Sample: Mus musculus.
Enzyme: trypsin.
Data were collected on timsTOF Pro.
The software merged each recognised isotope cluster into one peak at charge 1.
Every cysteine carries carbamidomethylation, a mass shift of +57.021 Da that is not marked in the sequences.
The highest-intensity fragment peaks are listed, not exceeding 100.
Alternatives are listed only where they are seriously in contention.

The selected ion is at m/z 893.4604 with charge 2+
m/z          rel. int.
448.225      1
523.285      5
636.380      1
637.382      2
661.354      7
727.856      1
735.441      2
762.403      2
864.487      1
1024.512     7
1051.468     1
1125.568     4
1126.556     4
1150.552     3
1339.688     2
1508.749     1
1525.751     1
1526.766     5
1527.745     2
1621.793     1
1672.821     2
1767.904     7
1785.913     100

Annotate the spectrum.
{"y4": 523.29, "y5": 636.38, "b5": 661.35, "y11 2+": 727.86, "y6": 735.44, "b6": 762.40, "y7": 864.49, "y8": 1024.51, "b8": 1051.47, "y9": 1125.57, "b9": 1150.55, "y10": 1339.69, "y12-NH3": 1508.75, "y12": 1525.75, "b13-H2O": 1621.79, "y13": 1672.82, "p": 1785.91}

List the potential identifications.
LFADK(+86.04)TCEVLQTFK
ID confidence: fairly confident, 90%
Other contenders: -

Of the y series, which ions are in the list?
y4, y5, y6, y7, y8, y9, y10, y11, y12 and y13.

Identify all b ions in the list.
b5, b6, b8 and b9.

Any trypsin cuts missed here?
The peptide contains none.